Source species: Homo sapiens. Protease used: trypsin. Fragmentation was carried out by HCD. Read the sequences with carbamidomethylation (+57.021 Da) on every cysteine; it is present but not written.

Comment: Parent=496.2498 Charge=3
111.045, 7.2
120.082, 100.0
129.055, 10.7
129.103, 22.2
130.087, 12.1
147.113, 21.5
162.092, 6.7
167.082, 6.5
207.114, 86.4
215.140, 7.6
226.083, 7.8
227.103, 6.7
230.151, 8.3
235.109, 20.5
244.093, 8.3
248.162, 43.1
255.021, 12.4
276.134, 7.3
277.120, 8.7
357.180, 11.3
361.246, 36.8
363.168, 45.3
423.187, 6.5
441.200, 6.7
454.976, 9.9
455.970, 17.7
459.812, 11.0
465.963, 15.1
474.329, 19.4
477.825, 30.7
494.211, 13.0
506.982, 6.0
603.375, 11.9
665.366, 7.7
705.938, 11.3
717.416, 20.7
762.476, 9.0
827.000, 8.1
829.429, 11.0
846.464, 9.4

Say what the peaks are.
120.082 imm F | 129.103 y1-H2O | 130.087 y1-NH3 | 147.113 y1 | 207.114 a2 | 215.140 IT internal | 226.083 EN-H2O internal | 230.151 y2-H2O | 235.109 b2 | 244.093 EN internal | 248.162 y2 | 276.134 FQ internal | 277.120 FE internal | 357.180 NEI internal | 361.246 y3 | 363.168 b3 | 474.329 y4 | 494.211 b4 | 603.375 y5 | 717.416 y6 | 829.429 y7-NH3 | 846.464 y7

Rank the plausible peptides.
SFQMFENEIITK 0.99